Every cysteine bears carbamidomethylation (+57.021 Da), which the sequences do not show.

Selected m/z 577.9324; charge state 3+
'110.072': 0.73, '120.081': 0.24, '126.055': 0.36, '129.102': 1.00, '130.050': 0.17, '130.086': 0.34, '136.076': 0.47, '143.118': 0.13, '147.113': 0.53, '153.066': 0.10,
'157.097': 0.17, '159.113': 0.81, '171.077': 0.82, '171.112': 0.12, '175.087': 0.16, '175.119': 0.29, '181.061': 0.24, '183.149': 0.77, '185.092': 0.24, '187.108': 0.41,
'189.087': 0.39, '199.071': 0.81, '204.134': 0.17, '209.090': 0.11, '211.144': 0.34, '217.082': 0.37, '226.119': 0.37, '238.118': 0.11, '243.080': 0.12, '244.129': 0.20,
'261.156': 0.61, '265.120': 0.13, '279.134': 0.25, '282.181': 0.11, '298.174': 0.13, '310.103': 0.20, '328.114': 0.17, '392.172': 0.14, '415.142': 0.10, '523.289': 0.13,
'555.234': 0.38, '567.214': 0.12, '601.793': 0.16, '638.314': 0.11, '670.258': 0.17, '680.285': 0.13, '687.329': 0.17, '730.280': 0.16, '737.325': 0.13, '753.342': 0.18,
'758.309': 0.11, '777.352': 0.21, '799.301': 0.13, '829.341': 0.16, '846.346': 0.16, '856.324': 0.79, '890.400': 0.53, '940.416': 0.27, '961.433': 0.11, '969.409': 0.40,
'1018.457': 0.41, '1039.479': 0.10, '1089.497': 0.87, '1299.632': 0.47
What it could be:
  ESESPLAGAHDDYVNK (0.99)
Modified residues: none
Molecular formula: C73H110N20O29
Monoisotopic mass: 1730.7748 Da
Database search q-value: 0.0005
Observed mass: 1730.775 Da
Peak annotations: {"Imm-H": 110.072, "y1-H2O": 129.102, "y1-NH3": 130.086, "Imm-Y": 136.076, "y1": 147.113, "a2": 189.087, "b2-H2O": 199.071, "b2": 217.082, "y2-NH3": 244.129, "y2": 261.156, "internal PLA": 282.181, "internal SPL": 298.174, "b3-H2O": 328.114, "b4-H2O": 415.142, "y4": 523.289, "y11^2": 601.793, "y5": 638.314, "y6": 753.342, "y7": 890.400, "y8": 961.433, "y9": 1018.457, "y10": 1089.497, "y12": 1299.632}

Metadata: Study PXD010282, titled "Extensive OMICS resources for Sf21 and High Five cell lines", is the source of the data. Species listed for the study: Spodoptera frugiperda and Trichoplusia ni. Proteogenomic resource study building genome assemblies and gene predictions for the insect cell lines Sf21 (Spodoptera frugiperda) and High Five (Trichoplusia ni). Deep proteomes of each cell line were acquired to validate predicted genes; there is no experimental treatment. Sample details: strain: Sf21; material: cells; extract: tryptic peptides, high pH reversed-phase prefractionated; method: MaxQuant Andromeda peak list, HCD FTMS. The peptides come from proteins digested with trypsin. Charge deconvolution was applied to those fragments whose charge was readable.